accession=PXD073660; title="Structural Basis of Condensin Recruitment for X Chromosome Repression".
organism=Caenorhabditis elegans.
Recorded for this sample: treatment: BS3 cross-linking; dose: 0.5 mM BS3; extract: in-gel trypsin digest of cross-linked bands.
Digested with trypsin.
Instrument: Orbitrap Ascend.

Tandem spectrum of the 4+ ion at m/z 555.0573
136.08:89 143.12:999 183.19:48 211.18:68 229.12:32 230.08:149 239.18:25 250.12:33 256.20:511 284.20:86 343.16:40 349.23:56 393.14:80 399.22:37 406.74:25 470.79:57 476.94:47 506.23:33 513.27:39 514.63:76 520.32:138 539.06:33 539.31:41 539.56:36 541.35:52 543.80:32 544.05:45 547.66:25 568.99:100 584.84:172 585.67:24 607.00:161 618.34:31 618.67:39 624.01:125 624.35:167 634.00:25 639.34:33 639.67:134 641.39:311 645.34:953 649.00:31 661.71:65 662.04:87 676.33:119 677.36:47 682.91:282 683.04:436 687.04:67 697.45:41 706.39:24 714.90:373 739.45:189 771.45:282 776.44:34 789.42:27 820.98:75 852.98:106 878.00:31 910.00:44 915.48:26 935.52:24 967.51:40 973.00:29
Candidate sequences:
1. (cam)-ILDNYLM(ox)LEVKDRPVIGR, probability 0.75
Precursor neutral mass: 2216.200 Da
Fragment ions:
143.12	a1
645.34	y16(3+)
256.20	a2
683.04	y17(3+)
714.90	y12(2+)
641.39	y11(2+)
682.91	y12-64(2+)
771.45	y13(2+)
739.45	y13-64(2+)
584.84	y10(2+)
607.00	y15(3+)
230.08	int(DN)
520.32	y9(2+)
676.33	b5
852.98	y14(2+)
568.99	y14(3+)
136.08	immonium Y
284.20	b2
393.14	int(DNY)
514.63	y13(3+)
820.98	y14-64(2+)
470.79	y8(2+)
349.23	y6(2+)
541.35	y5
476.94	y12(3+)
910.00	y15(2+)
697.45	y6
539.31	precursor-64(4+) iso1
967.51	y16(2+)
343.16	int(LDN)
513.27	b4
399.22	b3
539.56	precursor-64(4+) iso2
539.06	precursor-64(4+)
506.23	int(LDNY)
229.12	int(LD)
878.00	y15-64(2+)
789.42	b6
406.74	y7(2+)
706.39	y12-17(2+)
935.52	y16-64(2+)